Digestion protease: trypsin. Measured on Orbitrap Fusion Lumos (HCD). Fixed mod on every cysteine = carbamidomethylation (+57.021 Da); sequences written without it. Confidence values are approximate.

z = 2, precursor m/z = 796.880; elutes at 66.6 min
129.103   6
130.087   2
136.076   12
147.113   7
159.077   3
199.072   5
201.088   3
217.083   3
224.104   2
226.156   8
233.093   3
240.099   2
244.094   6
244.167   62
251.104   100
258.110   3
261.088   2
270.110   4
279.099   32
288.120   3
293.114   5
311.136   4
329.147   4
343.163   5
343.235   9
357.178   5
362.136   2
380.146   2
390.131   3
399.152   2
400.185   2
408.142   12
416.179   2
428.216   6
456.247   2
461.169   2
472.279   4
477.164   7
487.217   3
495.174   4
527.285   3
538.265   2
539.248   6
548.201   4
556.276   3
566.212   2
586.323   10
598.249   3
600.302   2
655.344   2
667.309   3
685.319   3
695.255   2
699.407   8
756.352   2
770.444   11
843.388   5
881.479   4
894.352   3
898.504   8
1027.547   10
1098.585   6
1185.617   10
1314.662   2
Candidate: DYESAEQALNEVPK - 0.99
Calculated monoisotopic mass: 1591.7366 Da
Explained intensity: 89%
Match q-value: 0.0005
Measured neutral mass: 1591.745 Da
What each peak is: 129.103 = y1-H2O | 130.087 = y1-NH3 | 136.076 = immonium Y | 147.113 = y1 | 159.077 = int(SA) | 199.072 = int(ES-H2O) | 201.088 = int(AE) | 217.083 = int(ES) | 226.156 = y2-H2O | 240.099 = int(EQ-H2O) | 244.094 = int(NE) | 244.167 = y2 | 251.104 = a2 | 258.110 = int(EQ) | 261.088 = b2-H2O | 270.110 = int(ESA-H2O) | 279.099 = b2 | 288.120 = int(ESA) | 293.114 = int(YE) | 311.136 = int(AEQ-H2O) | 329.147 = int(AEQ) | 343.163 = int(NEV) | 343.235 = y3 | 357.178 = int(LNE) | 380.146 = a3 | 390.131 = b3-H2O | 400.185 = int(AEQA) | 408.142 = b3 | 416.179 = int(SAEQ) | 428.216 = int(ALNE) | 456.247 = int(LNEV) | 472.279 = y4 | 477.164 = b4-H2O | 495.174 = b4 | 548.201 = b5-H2O | 566.212 = b5 | 586.323 = y5 | 695.255 = b6 | 699.407 = y6 | 770.444 = y7 | 881.479 = y8-NH3 | 894.352 = b8 | 898.504 = y8 | 1027.547 = y9 | 1098.585 = y10 | 1185.617 = y11 | 1314.662 = y12